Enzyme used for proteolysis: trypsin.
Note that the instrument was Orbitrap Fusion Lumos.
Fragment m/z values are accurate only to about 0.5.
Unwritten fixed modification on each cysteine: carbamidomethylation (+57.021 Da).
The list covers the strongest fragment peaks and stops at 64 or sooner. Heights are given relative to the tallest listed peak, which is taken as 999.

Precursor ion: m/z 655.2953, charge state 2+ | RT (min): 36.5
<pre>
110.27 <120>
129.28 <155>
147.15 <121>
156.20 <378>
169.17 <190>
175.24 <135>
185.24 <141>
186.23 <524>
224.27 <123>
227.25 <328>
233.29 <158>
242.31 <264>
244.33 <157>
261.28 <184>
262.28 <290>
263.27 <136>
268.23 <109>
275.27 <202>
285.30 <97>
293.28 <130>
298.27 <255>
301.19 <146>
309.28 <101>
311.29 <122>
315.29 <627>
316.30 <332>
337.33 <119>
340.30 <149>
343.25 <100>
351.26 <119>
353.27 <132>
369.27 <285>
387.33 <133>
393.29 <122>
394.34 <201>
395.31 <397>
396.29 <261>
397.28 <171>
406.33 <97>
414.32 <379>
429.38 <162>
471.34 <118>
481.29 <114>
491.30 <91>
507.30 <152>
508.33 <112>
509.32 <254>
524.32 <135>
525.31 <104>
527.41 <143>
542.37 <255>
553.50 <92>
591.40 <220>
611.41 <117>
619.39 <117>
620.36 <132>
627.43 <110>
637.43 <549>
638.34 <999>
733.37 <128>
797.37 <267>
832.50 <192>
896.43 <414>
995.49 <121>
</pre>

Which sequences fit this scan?
ANEVVDEM[+15.9949]LHH
P(correct): 0.99

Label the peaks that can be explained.
b3: 315.29
b2: 186.23
y7: 896.43
b4: 414.32
y1: 156.20
y6: 797.37
b3-NH3: 298.27
y2-H2O: 275.27
b2-NH3: 169.17
y2: 293.28
y8: 995.49
Imm-H: 110.27
b6-NH3: 611.41
y3: 406.33
y4: 553.50

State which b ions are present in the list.
b2, b3 and b4.

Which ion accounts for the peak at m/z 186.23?
At m/z 186.23: b2, corresponding to the first 2 residues (AN), charge 1+.

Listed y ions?
y1, y2, y3, y4, y6, y7 and y8.

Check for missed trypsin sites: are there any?
Zero.